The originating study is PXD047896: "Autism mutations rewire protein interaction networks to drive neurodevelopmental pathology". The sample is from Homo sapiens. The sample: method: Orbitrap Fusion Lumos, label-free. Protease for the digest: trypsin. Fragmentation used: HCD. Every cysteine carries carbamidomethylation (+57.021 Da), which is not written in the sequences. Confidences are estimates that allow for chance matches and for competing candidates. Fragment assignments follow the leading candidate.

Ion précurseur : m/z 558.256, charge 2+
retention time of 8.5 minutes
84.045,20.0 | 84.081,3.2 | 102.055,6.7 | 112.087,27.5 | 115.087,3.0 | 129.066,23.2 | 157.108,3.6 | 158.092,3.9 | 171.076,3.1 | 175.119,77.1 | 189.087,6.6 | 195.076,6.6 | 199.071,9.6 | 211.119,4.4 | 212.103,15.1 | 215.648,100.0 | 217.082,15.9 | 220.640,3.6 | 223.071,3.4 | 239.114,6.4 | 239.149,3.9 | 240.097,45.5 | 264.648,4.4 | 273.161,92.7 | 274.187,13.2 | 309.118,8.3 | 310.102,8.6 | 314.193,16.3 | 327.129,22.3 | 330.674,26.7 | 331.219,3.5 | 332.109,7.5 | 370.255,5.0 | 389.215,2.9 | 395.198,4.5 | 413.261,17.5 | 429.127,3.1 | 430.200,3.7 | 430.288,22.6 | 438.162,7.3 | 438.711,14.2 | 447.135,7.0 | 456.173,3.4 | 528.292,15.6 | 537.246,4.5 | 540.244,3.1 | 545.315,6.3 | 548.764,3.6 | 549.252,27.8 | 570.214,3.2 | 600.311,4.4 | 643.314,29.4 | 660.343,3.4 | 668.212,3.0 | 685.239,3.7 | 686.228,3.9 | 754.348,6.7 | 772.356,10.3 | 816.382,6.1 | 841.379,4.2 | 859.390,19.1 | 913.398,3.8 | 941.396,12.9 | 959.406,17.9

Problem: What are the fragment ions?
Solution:
mz,ion
175.119,y1
331.219,y2
430.288,y3
545.315,y4
273.161,y4 2+
660.343,y5
330.674,y5 2+
395.198,y6 2+
438.711,y7 2+
240.097,b2
327.129,b3
456.173,b4
686.228,b6
941.396,b8
157.108,y1-H2O
158.092,y1-NH3
314.193,y2-NH3
413.261,y3-NH3
528.292,y4-NH3
264.648,y4-NH3 2+
643.314,y5-NH3
772.356,y6-NH3
859.390,y7-NH3
430.200,y7-NH3 2+
223.071,b2-NH3
309.118,b3-H2O
310.102,b3-NH3
438.162,b4-H2O
668.212,b6-H2O
84.045,a1
212.103,a2
913.398,a8
549.252,precursor-H2O 2+
189.087,int. SE-CO
199.071,int. SE-H2O
217.082,int. SE
332.109,int. SED
447.135,int. SEDD
102.055,E immonium
112.087,R-NH3 immonium

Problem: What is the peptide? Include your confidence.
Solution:
#1 (-17.03)-QQSEDDVRR, probability 99%

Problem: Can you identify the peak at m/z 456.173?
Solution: The signal at m/z 456.173 is annotated b4: the first 4 residues (QQSE), charge 1+.

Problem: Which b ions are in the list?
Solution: b2, b3, b4, b6 and b8.

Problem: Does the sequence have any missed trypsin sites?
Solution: 1 skipped, after R8.

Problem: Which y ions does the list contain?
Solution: y1, y2, y3, y4, y5, y6 and y7.